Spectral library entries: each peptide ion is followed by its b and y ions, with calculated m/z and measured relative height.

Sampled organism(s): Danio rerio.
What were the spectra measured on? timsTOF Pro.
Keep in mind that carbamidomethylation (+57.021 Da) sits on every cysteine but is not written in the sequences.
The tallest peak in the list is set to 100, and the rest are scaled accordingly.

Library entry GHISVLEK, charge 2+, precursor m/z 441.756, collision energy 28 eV
195.088 10 b2
276.155 11 y2
308.172 54 b3
389.239 100 y3
395.204 29 b4
488.308 21 y4
494.272 72 b5
575.340 71 y5
607.356 72 b6
688.424 85 y6
736.399 26 b7

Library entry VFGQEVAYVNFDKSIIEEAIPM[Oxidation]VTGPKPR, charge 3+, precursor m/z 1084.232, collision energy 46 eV
247.144 21 b2
272.172 45 y2
304.166 27 b3
432.224 100 b4
451.250 72 y8 2+
499.776 60 y9 2+
554.341 72 y5
556.318 44 y10 2+
561.267 84 b5
591.837 68 y11 2+
655.389 27 y6
656.358 60 y12 2+
660.335 15 b6
720.879 39 y13 2+
731.372 13 b7
749.372 41 b13 2+
754.457 55 y7
777.421 31 y14 2+
792.888 68 b14 2+
849.430 12 b15 2+
894.436 73 b8
901.492 29 y8
941.527 75 y17 2+
970.494 31 b17 2+
993.504 63 b9
998.545 84 y9
999.040 75 y18 2+
1035.015 19 b18 2+
1070.533 33 b19 2+
1072.575 47 y19 2+
1111.629 47 y10
1127.076 35 b20 2+
1129.596 57 y20 2+
1179.130 15 y21 2+
1249.120 35 b22 2+
1260.662 67 y22 2+
1296.181 28 y23 2+
1311.709 28 y12
1345.715 31 y24 2+
1410.236 24 y25 2+

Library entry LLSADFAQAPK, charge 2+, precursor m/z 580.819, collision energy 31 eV
227.175 12 b2
244.166 15 y2
314.207 14 b3
315.203 16 y3
385.245 20 b4
443.261 11 y4
514.298 25 y5
647.340 5 b6
661.367 45 y6
776.394 58 y7
846.436 19 b8
847.431 41 y8
917.473 13 b9
934.463 100 y9
1047.547 17 y10